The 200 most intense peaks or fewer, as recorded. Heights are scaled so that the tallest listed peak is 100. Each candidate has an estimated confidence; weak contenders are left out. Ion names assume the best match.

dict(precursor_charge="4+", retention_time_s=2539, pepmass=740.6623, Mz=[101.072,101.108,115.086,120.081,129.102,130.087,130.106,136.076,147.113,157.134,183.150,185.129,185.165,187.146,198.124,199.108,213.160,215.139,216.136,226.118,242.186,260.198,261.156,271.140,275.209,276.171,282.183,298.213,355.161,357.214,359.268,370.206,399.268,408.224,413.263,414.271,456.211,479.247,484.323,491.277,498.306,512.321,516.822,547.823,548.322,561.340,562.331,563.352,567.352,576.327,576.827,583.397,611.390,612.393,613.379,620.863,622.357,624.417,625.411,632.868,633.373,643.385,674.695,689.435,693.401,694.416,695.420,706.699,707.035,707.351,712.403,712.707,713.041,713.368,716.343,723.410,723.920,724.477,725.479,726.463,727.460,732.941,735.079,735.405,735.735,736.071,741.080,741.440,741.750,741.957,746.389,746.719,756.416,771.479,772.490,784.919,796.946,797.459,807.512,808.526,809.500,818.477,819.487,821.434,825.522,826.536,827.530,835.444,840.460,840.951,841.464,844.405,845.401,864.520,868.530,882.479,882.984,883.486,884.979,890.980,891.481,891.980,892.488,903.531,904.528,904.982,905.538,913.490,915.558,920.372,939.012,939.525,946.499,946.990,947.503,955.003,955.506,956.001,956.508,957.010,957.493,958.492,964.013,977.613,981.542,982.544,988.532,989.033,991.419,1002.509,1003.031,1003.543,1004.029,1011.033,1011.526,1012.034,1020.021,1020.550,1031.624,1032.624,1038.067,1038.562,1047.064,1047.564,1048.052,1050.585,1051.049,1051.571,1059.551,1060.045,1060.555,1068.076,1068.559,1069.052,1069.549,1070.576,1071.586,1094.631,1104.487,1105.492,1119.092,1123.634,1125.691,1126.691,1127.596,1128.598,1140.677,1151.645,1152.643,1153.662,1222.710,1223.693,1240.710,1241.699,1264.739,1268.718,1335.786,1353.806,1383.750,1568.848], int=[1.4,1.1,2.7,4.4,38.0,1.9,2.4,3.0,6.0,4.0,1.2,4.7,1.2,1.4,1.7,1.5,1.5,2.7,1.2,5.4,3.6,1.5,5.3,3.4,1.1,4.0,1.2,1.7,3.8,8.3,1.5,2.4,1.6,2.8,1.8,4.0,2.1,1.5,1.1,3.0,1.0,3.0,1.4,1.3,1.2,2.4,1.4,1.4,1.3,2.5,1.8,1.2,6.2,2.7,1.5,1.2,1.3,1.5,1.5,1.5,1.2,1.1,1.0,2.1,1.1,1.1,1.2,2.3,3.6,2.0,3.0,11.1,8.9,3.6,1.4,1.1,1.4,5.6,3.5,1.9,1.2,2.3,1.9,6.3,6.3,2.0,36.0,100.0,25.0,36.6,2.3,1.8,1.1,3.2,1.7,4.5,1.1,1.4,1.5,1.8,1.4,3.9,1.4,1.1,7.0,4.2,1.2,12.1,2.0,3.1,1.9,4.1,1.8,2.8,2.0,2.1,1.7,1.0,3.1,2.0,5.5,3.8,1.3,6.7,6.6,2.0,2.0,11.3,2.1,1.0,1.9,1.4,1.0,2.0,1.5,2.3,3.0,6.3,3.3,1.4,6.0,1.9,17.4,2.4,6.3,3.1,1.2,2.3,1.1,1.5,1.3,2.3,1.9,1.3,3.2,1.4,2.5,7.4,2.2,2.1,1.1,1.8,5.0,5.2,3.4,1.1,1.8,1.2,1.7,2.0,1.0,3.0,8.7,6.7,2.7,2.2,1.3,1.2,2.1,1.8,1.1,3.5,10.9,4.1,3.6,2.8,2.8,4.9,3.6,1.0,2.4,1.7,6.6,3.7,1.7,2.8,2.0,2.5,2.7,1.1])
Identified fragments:
101.072: imm(Q)
101.108: imm(K)
120.081: imm(F)
198.124: b4-H2O++
242.186: b2
261.156: y2
271.140: internal NGV
282.183: internal PIA
355.161: internal PQE
408.224: y3
413.263: b8++
456.211: internal TPQE
484.323: a5
512.321: b5
516.822: b10-H2O++
583.397: a6
611.390: b6
612.393: b6 M+1
622.357: y5
643.385: internal PIATLF
693.401: y6
723.410: y13++
724.477: b7
725.479: b7 M+1
756.416: b21+++
796.946: y14++
807.512: b8-H2O
825.522: b8
840.460: y15++
882.479: y16-NH3++
882.984: y16-NH3++ M+1
883.486: y16-NH3++ M+2
890.980: y16++
903.531: y8
904.528: y8 M+1
905.538: y8 M+2
946.499: y17-H2O++
946.990: y17-NH3++
955.506: y17++
956.001: b18-H2O++
956.508: b18-H2O++ M+1
957.010: b18-H2O++ M+2
1011.033: y18-NH3++
1020.550: b19-NH3++
1031.624: y9
1032.624: y9 M+1
1059.551: y19-NH3++
1060.045: y19-NH3++ M+1
1060.555: y19-NH3++ M+2
1068.559: b20-H2O++
1069.052: b20-H2O++ M+1
1069.549: b20-H2O++ M+2
Shortlist:
* LKNGVVITPQETSFDDAIKPIATLFKN - 90%
Theoretical neutral mass: 2958.6066 Da; Explained intensity: 19%; Bonds covered: 16 of 26; Protein: Efflux transporter, RND family, MFP subunit (Celly_2349, F0RGW4); Location: 350-376; Protein's organism: Cellulophaga lytica; Measured neutral mass: 2958.620 Da
Probable co-eluting peptide: KSELEEQLLGLYEKFPAVK, charge 3, m/z 741.08; its peaks: y1 147.113, b2 216.136, y4 414.271, y5 561.340, y6 689.435, b6 716.343, y7 818.477, b7 844.405, b8 957.493, y8 981.542, b9 1070.576, y9 1094.631, b10 1127.596, y10 1151.645, y11 1264.739

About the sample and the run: The study's record names Cellulophaga lytica and Pseudosulfitobacter pseudonitzschiae. Recorded for this sample: material: cells from agar colonies; medium: RMAR agar (1.2% agar). Protein digestion was performed with trypsin. Which instrument and fragmentation? Orbitrap Exploris 480 and HCD.